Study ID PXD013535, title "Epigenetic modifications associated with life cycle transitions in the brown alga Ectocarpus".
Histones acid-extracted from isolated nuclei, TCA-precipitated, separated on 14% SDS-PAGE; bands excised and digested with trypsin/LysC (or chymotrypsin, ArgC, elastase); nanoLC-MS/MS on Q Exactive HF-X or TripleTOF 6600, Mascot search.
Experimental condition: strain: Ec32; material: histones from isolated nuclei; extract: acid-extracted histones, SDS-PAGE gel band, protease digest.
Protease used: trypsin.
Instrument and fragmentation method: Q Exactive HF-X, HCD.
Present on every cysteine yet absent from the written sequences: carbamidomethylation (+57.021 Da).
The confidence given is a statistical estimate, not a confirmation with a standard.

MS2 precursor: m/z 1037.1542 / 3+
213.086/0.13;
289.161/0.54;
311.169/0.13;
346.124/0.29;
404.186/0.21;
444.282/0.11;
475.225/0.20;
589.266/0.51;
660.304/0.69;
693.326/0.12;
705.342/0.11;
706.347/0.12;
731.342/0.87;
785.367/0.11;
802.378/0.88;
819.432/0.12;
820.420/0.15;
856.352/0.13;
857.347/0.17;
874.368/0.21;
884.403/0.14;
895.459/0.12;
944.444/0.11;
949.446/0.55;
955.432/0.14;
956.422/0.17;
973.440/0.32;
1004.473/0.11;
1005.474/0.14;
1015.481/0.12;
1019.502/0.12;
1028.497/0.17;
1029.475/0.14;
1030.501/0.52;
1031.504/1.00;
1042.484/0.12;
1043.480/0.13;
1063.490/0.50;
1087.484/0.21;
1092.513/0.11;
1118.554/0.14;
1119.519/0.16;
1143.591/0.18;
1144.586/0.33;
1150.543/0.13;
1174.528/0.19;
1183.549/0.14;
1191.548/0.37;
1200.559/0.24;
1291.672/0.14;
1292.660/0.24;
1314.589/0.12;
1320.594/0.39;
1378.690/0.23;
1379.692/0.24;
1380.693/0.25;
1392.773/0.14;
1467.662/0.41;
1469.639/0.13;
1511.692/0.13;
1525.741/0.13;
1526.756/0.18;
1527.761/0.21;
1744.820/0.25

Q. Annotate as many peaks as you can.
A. 289.161 -> y3 | 404.186 -> y4 | 475.225 -> y5 | 589.266 -> y6 | 660.304 -> y7 | 731.342 -> y8 | 802.378 -> y9 | 949.446 -> y10 | 1063.490 -> y11 | 1191.548 -> y12 | 1320.594 -> y13 | 1467.662 -> y14 | 955.432 -> y19^2 | 874.368 -> b10 | 973.440 -> b11 | 1087.484 -> b12 | 1200.559 -> b13 | 1174.528 -> y12-NH3 | 856.352 -> b10-H2O | 857.347 -> b10-NH3 | 956.422 -> b11-NH3 | 1183.549 -> b13-NH3 | 1511.692 -> b17-H2O

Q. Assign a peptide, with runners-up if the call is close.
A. GGGLM(+15.99)NDGGVVNINAGSLFEQNFAAANADGGR
Match probability: 99%
Not ruled out: none found